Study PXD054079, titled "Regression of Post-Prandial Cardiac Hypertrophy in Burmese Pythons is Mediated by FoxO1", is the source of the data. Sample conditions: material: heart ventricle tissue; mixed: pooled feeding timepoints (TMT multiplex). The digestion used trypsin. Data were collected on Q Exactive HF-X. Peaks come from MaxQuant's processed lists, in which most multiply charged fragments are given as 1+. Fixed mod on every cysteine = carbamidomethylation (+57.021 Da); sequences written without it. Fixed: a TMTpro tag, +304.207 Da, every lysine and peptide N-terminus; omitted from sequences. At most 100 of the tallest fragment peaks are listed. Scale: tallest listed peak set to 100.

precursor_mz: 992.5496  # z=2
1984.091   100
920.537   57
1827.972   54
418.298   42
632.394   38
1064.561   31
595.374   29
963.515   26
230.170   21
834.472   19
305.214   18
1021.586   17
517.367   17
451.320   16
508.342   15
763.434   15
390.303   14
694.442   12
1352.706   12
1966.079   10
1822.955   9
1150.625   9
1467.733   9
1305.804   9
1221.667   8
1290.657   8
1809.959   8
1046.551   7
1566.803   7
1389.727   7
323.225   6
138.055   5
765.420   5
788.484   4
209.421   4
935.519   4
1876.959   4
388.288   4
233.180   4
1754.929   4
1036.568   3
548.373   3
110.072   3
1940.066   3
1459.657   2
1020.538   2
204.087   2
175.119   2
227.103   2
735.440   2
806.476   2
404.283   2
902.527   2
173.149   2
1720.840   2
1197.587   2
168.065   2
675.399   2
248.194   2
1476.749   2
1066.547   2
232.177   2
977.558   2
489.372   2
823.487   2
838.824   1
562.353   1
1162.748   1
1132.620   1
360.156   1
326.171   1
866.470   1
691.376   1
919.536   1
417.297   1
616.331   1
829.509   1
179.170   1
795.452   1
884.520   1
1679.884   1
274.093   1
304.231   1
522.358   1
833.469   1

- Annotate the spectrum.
  451.320 -> y1, 508.342 -> y2, 595.374 -> y3, 694.442 -> y4, 823.487 -> y5, 920.537 -> y6, 1021.586 -> y7, 1150.625 -> y8, 1221.667 -> y9, 1352.706 -> y10, 1467.733 -> y11, 1566.803 -> y12, 418.298 -> b1, 517.367 -> b2, 632.394 -> b3, 763.434 -> b4, 834.472 -> b5, 963.515 -> b6, 1064.561 -> b7, 1290.657 -> b9, 1389.727 -> b10, 1476.749 -> b11, 902.527 -> y6-H2O, 1132.620 -> y8-H2O, 1046.551 -> b7-H2O, 390.303 -> a1, 489.372 -> a2, 735.440 -> a4, 806.476 -> a5, 935.519 -> a6, 1036.568 -> a7, 1984.091 -> precursor, 227.103 -> internal PE, 326.171 -> internal PEV, 305.214 -> intact tag

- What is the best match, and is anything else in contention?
  LVDMAETPEVSGK
Posterior probability: 0.99